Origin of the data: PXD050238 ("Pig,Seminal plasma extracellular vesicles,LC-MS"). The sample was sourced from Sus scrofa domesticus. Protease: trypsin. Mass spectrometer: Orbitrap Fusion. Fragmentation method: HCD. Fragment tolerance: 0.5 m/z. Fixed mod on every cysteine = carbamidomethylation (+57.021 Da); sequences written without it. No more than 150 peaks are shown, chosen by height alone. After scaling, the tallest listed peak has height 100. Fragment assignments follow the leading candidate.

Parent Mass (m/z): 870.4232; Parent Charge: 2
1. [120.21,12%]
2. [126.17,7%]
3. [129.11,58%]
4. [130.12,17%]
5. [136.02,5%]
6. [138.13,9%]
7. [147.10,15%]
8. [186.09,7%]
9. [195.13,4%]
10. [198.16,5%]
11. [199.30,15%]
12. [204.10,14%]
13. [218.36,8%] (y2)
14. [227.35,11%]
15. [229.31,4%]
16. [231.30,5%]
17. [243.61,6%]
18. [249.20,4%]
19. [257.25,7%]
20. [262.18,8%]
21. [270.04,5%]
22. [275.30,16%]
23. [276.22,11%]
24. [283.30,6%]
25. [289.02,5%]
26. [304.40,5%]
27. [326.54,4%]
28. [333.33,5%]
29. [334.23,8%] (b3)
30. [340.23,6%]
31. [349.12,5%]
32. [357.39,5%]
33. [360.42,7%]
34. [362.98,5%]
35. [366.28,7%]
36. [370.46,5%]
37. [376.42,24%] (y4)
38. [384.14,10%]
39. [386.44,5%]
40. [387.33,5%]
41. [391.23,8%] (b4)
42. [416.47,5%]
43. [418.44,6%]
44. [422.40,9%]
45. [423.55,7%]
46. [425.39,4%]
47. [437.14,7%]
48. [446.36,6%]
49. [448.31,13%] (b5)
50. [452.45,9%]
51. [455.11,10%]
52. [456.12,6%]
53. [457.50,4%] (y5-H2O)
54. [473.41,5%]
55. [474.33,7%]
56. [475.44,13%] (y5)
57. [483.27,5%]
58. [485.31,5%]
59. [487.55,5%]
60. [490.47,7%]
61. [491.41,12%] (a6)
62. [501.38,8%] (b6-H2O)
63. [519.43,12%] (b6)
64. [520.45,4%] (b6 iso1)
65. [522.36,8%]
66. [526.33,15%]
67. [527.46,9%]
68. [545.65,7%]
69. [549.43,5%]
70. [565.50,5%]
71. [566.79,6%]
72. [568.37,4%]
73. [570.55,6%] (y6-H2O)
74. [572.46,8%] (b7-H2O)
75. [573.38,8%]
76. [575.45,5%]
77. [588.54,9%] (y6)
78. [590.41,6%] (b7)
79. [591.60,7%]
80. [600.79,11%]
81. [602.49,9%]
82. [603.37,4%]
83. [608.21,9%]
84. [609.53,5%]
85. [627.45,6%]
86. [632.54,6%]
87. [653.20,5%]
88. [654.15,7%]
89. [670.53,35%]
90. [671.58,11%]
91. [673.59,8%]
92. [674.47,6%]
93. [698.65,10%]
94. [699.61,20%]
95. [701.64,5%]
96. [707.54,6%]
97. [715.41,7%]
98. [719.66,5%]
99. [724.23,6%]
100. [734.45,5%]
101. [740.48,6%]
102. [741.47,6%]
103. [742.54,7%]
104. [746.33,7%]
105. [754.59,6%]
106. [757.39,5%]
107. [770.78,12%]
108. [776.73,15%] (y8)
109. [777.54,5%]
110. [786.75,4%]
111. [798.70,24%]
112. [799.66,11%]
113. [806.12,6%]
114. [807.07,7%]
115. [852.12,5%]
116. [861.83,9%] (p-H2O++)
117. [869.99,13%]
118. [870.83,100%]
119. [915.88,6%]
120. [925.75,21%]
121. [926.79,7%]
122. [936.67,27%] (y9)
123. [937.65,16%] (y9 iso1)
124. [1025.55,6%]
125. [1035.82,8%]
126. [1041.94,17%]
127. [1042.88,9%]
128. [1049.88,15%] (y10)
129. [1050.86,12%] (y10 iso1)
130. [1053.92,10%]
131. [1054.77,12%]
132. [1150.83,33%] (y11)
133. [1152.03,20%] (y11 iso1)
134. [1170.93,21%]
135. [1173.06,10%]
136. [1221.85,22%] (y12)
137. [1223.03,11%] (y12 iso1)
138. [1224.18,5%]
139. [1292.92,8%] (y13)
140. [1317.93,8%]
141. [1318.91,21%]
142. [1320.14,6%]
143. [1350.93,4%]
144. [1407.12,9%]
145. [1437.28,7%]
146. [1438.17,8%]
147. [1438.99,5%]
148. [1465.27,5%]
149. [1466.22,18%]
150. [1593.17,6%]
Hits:
* ADM[Oxidation]GGAATICSTIVSAAK	almost certain
Mods: oxidation on M3
Formula: C70H122N20O27S2
Calculated monoisotopic mass: 1738.8230 Da
Precursor mass error: +5.1 ppm
Bond coverage: 12 of 17
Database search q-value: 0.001
Neutral mass: 1738.832 Da
Residues whose order the peaks leave open: A1-M3, S11-T12, S15-A16, A17-K18